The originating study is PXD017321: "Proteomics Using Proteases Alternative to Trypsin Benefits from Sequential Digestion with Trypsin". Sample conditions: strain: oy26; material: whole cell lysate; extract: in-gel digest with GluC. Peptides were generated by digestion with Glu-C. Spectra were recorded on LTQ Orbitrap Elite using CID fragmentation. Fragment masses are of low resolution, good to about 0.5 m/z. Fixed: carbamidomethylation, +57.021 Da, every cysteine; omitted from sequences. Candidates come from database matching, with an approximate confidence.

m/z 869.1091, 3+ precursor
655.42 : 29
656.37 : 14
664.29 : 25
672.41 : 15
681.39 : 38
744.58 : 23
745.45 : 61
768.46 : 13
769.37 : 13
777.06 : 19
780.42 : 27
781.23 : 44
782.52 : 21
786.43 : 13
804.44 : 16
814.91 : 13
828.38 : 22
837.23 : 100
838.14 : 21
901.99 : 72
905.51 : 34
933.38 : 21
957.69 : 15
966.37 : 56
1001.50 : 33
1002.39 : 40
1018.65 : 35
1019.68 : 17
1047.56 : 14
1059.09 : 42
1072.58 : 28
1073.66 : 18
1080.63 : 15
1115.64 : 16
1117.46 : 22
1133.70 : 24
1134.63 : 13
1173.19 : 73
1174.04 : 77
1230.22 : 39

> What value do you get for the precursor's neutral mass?
The value is 2604.305 Da, the product of (m/z − 1.00728) and 3.

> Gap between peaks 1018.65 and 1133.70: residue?
For a gap of 115.05, the match is aspartate (D), with residue mass 115.03.

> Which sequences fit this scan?
LNSRLASYLDKVQALEEANNDLE (99%)

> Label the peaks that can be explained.
804.44 y7, 933.38 y8, 1117.46 y10, 655.42 b6, 905.51 b8, 1018.65 b9, 1133.70 b10, 780.42 b14^2+, 837.23 b15^2+, 901.99 b16^2+, 966.37 b17^2+, 1001.50 b18^2+, 1173.19 b21^2+, 1115.64 b20^2+ or b10-H2O, 656.37 b6 isotope, 1019.68 b9 isotope, 1134.63 b10 isotope

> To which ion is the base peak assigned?
m/z 837.23 is identified as b15^2+, representing the first 15 residues (LNSRLASYLDKVQAL), charge 2+.

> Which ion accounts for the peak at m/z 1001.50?
Ion b18^2+ is the peak at m/z 1001.50: the first 18 residues (LNSRLASYLDKVQALEEA), charge 2+.

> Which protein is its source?
Keratin, type I cytoskeletal 9 (KRT9, P35527, Homo sapiens), residues 160 to 182.

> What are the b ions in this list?
b6, b8, b9, b10, b14, b15, b16, b17, b18 and b21.